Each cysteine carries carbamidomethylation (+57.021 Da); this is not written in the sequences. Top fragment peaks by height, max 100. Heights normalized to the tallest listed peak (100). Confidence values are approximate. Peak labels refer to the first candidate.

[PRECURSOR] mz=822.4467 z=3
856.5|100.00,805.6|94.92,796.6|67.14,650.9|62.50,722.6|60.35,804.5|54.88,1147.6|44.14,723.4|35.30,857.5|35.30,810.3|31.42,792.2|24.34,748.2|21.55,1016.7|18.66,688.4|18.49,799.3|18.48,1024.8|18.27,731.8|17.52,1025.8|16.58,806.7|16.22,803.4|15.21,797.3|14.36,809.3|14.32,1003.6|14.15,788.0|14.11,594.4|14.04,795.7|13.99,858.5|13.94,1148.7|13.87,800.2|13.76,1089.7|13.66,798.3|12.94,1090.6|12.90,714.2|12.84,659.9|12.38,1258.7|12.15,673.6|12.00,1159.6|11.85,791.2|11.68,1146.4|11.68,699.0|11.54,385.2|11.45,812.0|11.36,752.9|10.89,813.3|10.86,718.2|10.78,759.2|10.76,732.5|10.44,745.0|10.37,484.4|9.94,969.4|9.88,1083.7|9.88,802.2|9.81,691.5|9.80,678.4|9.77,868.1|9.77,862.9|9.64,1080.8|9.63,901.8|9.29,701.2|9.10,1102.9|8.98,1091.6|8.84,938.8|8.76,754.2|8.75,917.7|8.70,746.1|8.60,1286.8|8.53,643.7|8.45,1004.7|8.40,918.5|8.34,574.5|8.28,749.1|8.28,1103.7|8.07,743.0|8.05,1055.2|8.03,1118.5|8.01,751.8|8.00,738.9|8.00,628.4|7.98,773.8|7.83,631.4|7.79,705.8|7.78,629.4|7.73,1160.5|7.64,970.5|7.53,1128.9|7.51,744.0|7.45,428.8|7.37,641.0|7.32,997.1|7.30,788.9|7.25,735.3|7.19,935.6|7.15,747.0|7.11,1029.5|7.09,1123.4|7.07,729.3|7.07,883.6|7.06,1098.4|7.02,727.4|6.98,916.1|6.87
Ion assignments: y7 at 856.5, b15^2 at 805.6, b15-18^2 at 796.6, b12-18^2 at 650.9, y10 at 1147.6, y7 isotope at 857.5, b13^2 or b6-18 at 688.4, y8 at 1003.6, y10 isotope at 1148.7, b20^2 at 1089.7, b12^2 at 659.9, b21^2 at 1146.4, y8 isotope at 1004.7, y10^2 at 574.5, b10 at 1118.5, y5 at 631.4, y7^2 at 428.8
Candidate: HMNLPILPTTSIGSFPQTLELR
Probability: 99%
Modifications: none
Elemental formula: C111H181N29O32S
Theoretical neutral mass: 2464.3148 Da
Precursor mass error: +1.4 ppm
Share of listed intensity explained: 34%
Protein: 5-methyltetrahydropteroyltriglutamate--homocysteine S-methyltransferase (KP509_12G086700, A0A8T2TNS2)
Protein positions: 531-552
Protein's organism: Ceratopteris richardii
Observed mass: 2464.318 Da

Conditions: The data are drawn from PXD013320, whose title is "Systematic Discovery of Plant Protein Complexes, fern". This sample is of Ceratopteris richardii origin. Recorded for this sample: run type: fraction series; material: frond extract; extract: native extract, size exclusion chromatography. The sample was digested using trypsin. For these measurements the instrument was Orbitrap Fusion. MS2 resolution: low (0.5 m/z tolerance).